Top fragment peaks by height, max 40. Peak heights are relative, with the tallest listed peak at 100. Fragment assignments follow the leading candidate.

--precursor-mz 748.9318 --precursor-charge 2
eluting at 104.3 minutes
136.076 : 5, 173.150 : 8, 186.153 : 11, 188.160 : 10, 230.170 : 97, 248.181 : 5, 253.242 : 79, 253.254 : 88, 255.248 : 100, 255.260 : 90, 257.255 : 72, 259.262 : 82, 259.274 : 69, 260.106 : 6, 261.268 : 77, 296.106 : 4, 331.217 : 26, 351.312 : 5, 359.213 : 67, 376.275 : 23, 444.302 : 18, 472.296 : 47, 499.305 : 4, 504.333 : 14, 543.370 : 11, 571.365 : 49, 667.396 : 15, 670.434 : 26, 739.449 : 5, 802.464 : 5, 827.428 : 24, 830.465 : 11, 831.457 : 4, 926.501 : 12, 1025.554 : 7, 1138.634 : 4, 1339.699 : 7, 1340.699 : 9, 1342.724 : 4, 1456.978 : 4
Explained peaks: 376.275 y1 +K(+229.16) | 504.333 y2 +Q | 667.396 y3 +Y | 827.428 y4 +C(+57.02) | 926.501 y5 +V | 359.213 b1 +(+229.16)-E | 472.296 b2 +I | 571.365 b3 +V | 670.434 b4 +V | 830.465 b5 +C(+57.02) | 331.217 a1 | 444.302 a2 | 543.370 a3 | 802.464 a5 | 136.076 imm. Y | 230.170 tag ion
Sequence: (+229.16)-EIVVC(+57.02)YQK(+229.16)
ID confidence: high
Runners-up: none close
Protein's organism: Mytilus galloprovincialis
Neutral mass: 1495.849 Da

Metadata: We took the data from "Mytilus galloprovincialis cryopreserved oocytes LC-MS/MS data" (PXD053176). This sample is of Mytilus galloprovincialis origin. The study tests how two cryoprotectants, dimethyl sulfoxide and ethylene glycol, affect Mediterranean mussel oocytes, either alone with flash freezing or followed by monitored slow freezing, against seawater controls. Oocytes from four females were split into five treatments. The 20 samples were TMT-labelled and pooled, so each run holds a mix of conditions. The sample: material: oocytes; multiplexed conditions: seawater control, DMSO 1.5 M, ethylene glycol 1.5 M, each cryoprotectant with flash freezing or monitored slow freezing; fraction: 4. The sample was digested using trypsin. Tandem mass spectra were obtained on LTQ Orbitrap Elite.